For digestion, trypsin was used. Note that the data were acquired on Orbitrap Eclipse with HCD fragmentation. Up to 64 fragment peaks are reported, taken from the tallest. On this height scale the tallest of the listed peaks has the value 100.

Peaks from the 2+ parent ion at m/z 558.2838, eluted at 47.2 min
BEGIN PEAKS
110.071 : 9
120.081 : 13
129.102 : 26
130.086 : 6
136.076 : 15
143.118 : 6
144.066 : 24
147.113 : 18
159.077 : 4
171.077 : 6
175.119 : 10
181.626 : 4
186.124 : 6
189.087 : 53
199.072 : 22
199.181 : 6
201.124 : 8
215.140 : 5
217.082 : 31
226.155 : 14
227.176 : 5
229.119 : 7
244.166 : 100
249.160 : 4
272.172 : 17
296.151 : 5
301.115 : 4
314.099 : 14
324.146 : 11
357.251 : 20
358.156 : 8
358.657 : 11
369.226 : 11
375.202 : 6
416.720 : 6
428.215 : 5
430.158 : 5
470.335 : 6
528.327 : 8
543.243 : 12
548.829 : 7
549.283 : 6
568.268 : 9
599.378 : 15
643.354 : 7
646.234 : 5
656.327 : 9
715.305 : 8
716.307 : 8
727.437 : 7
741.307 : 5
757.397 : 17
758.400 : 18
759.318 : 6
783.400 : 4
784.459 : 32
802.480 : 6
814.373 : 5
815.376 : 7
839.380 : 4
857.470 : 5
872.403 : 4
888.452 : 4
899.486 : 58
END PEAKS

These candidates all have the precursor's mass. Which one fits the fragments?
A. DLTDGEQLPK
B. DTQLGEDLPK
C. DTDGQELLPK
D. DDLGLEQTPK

Chosen: C (DTDGQELLPK).

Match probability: 99%
Peak annotations: y1-H2O+ = 129.102; y1-NH3+ = 130.086; y1+ = 147.113; a2+ = 189.087; b2-H2O+ = 199.072; internal LL-CO = 199.181; b2+ = 217.082; y2-H2O+ = 226.155; internal LL = 227.176; y2+ = 244.166; internal DGQ = 301.115; b3-H2O+ = 314.099; y3+ = 357.251; internal GQEL = 428.215; internal DGQE = 430.158; y4+ = 470.335; p-H2O++ = 549.283; y5+ = 599.378; b6+ = 646.234; y6+ = 727.437; b7-H2O+ = 741.307; b7+ = 759.318; y7+ = 784.459; b8+ = 872.403; y8+ = 899.486
Apparently also in the isolation window: HWPFM(+15.99)VVNDAGRPK/3 at m/z 557.28, with b2+ = 324.146; y5+ = 528.327; b4+ = 568.268; y6+ = 643.354; b5+ = 715.305; y7+ = 757.397; b6+ = 814.373